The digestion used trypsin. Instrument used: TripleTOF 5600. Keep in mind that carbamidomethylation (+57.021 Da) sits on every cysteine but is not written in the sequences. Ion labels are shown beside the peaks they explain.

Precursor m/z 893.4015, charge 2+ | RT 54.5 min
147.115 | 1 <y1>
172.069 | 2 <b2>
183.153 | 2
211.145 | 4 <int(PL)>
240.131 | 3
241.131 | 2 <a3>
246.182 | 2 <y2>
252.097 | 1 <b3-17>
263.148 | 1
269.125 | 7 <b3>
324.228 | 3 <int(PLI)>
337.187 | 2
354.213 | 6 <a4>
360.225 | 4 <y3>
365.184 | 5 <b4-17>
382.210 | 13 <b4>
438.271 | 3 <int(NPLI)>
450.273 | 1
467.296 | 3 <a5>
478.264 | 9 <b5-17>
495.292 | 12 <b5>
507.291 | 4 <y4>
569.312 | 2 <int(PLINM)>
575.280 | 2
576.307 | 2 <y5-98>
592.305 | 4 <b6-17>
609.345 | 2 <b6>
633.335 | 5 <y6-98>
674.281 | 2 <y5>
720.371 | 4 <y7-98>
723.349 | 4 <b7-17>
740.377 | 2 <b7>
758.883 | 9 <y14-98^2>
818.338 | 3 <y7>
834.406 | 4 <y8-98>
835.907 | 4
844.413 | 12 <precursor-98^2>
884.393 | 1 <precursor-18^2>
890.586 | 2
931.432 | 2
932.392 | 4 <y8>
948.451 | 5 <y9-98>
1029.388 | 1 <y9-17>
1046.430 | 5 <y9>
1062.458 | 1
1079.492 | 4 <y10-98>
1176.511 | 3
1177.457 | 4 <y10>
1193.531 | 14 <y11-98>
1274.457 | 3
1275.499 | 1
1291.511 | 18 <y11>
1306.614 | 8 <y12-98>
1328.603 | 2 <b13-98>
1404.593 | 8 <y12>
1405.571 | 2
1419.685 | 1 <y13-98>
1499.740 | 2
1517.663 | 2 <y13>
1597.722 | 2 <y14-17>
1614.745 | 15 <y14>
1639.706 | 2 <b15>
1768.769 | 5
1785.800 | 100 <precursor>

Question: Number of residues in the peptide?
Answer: Peptide length = 16 residues.

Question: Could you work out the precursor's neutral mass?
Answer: The neutral mass is 1784.788 Da, from (m/z − 1.00728) × 2.

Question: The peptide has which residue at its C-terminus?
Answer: The residue is lysine (K).

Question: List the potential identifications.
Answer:
  GNPLINMNNSGS[Phospho]FNVK - 95%